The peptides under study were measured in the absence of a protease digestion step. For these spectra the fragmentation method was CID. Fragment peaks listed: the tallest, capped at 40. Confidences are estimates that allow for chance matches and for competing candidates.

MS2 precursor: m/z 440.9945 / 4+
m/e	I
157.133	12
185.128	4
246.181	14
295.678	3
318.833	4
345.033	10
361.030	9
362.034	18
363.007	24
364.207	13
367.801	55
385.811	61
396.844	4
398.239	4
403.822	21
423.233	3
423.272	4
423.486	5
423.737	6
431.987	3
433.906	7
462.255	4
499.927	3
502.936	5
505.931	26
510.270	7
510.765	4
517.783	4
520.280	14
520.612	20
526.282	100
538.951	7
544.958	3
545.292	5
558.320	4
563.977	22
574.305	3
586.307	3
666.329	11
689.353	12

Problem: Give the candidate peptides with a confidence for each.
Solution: ALAKTEKYEHKSEVK
P(correct): 99%

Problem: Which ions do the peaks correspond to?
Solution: 157.133 -> a_2, 185.128 -> b_2, 246.181 -> y_2, 295.678 -> y_5^2, 364.207 -> y_6^2, 423.233 -> y_14^4, 423.486 -> y_14^4 13C, 423.737 -> y_14^4 13C2, 433.906 -> b_11^3, 462.255 -> y_4, 505.931 -> b_13^3, 517.783 -> b_9^2, 526.282 -> y_13^3, 538.951 -> b_14^3, 563.977 -> y_14^3, 574.305 -> y_9^2, 586.307 -> b_10^2, 689.353 -> y_11^2